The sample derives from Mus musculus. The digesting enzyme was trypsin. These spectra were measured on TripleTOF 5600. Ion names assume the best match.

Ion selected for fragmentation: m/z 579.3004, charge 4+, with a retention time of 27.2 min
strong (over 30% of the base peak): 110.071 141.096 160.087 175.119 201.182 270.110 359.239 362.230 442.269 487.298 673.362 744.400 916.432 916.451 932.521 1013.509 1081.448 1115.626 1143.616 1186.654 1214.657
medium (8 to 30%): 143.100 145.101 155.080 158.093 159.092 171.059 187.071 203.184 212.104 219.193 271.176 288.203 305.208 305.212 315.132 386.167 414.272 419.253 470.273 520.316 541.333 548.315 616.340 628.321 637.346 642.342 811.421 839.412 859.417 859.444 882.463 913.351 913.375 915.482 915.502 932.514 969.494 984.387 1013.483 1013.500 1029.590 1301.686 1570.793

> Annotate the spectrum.
y1 +R = 175.119 | y2 +I = 288.203 | y3 +A = 359.239 | y4 +Q = 487.298 | y5 +E = 616.340 | y6 +G = 673.362 | y7 +A = 744.400 | y8 +D = 859.417 | y9 +G = 916.451 | y10 +P = 1013.500 | b1 +[+304.2054]-G = 362.230 | b2 +W = 548.315 | b5 +LRD = 932.521 | b6 +P = 1029.590 | b7 +N = 1143.616 | b8 +A = 1214.657 | b9 +S = 1301.686 | b12 +PGD = 1570.793 | y1-NH3 = 158.093 | y2-NH3 = 271.176 | y4-NH3 = 470.273 | b5-NH3 = 915.502 | b9-H2O 2+ = 642.342 | a2 = 520.316 | a7 = 1115.626 | internal PG = 155.080 | internal DA = 187.071 | internal PN = 212.104 | internal PGD = 270.110 | internal GEQ = 315.132 | internal AGEQ = 386.167 | Imm-W = 159.092 | intact tag = 305.212

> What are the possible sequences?
* [+304.2054]-GWLRDPNASPGDAGEQAIR: 99%